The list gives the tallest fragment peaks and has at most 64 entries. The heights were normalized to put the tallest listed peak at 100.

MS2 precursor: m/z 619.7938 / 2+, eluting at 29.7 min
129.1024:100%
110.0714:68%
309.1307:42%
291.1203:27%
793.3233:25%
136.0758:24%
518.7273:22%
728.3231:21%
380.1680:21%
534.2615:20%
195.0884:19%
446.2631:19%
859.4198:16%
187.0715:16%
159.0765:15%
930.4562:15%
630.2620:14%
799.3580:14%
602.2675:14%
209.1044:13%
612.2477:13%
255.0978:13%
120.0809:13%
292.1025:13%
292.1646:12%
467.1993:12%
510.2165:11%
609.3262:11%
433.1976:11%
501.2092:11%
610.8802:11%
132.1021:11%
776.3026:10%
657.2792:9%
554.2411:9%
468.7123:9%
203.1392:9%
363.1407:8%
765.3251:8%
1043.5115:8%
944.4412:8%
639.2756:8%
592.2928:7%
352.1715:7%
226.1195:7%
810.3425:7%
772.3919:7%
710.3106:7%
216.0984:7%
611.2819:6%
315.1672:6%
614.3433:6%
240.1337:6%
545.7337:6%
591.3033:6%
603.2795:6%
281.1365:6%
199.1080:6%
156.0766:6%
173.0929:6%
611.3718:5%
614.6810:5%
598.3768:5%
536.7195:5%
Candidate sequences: {"GNHASYYKDAL": "almost certain, 99%"}
Modifications: none; Calculated monoisotopic mass: 1237.5728 Da; Precursor error: +0.2 ppm; Share of listed intensity explained: 60%; Backbone bonds with an ion: 8 of 10; Source protein: 26S proteasome non-ATPase regulatory subunit 13 (PSMD13, Q9UNM6); Species: Homo sapiens; Neutral mass: 1237.573 Da; Residues the ladder does not order: G1-N2, K8-D9
Explained peaks: 110.0714: imm H | 309.1307: b3 | 291.1203: b3-H2O | 793.3233: b7 | 136.0758: imm Y | 518.7273: b9 2+ | 380.1680: b4 | 534.2615: y9 2+ | 446.2631: y4 | 859.4198: y7 | 187.0715: int(DA) | 159.0765: int(AS) | 930.4562: y8 | 630.2620: b6 | 602.2675: a6 | 209.1044: int(HA) | 612.2477: b6-H2O | 292.1025: b3-NH3 | 292.1646: int(YK) | 467.1993: b5 | 510.2165: b9-NH3 2+ | 609.3262: y5 | 132.1021: y1 | 776.3026: b7-NH3 | 554.2411: b10 2+ | 203.1392: y2 | 363.1407: b4-NH3 | 592.2928: y5-NH3 | 352.1715: a4 | 772.3919: y6 | 611.2819: precursor-NH3 2+ | 315.1672: int(KDA) | 545.7337: b10-NH3 2+ | 281.1365: a3

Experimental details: Species in the dataset: Escherichia coli and Homo sapiens. No protease was added before measurement. Fragment spectra were generated by HCD and measured on Orbitrap Exploris 480.